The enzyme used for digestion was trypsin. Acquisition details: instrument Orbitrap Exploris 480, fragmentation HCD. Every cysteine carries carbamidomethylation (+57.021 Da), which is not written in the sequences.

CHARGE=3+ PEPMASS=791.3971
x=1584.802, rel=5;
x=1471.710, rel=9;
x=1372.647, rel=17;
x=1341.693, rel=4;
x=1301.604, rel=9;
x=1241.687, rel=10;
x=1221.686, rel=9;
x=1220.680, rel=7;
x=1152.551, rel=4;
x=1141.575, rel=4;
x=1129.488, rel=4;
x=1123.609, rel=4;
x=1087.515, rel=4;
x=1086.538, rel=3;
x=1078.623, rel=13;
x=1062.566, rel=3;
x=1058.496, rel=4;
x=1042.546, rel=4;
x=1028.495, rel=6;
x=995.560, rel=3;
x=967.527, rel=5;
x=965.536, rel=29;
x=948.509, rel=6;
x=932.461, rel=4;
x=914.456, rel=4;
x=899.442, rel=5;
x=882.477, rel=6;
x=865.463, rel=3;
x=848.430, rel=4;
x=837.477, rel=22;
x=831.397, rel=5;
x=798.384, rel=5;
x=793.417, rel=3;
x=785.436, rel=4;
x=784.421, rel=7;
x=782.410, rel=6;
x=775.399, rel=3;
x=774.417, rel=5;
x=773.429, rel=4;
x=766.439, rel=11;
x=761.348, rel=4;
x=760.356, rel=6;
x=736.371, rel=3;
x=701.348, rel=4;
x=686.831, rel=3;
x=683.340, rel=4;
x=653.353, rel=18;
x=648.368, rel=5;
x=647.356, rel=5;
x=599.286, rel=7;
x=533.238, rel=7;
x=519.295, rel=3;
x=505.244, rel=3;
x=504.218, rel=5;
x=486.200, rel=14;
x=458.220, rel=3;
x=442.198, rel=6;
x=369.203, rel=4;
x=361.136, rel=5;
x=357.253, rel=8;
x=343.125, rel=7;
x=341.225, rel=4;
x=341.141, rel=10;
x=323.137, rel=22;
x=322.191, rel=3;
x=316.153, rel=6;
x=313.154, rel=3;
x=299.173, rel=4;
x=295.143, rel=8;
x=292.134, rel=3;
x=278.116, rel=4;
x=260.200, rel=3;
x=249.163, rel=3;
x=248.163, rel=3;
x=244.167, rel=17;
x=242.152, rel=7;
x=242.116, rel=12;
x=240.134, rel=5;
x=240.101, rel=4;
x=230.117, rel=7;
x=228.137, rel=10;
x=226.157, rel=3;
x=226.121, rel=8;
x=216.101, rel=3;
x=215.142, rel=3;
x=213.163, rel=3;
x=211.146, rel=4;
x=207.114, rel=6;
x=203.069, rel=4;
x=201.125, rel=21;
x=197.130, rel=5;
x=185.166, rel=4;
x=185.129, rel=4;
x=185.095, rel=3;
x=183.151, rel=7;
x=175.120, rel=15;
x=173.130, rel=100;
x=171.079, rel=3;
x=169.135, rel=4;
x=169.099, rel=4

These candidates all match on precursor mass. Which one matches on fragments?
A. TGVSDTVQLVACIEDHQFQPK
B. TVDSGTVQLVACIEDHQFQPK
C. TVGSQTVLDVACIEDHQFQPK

(B)
b and y ions with a match: 12 for A, 15 for B and 13 for C.

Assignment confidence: 99%
Fragment matches: 173.130 a(2); 201.125 b(2); 226.157 y(2)-H2O; 244.167 y(2); 316.153 b(3); 361.136 internal DSGT; 442.198 b(5)-H2O; 519.295 y(4); 647.356 y(5); 686.831 y(11)++; 736.371 y(12)++; 784.421 y(6); 848.430 y(14)-NH3++; 899.442 y(7); 1028.495 y(8); 1086.538 y(19)++; 1141.575 y(9); 1301.604 y(10); 1372.647 y(11); 1471.710 y(12); 1584.802 y(13)
Probably co-isolated: M[Oxidation]RDMPIATM[Oxidation]APGALSFYQPLK (3+, m/z 790.73): 260.200 y(2); 357.253 y(3); 760.356 b(6); 831.397 b(7); 882.477 y(7); 995.560 y(8); 1220.680 y(11)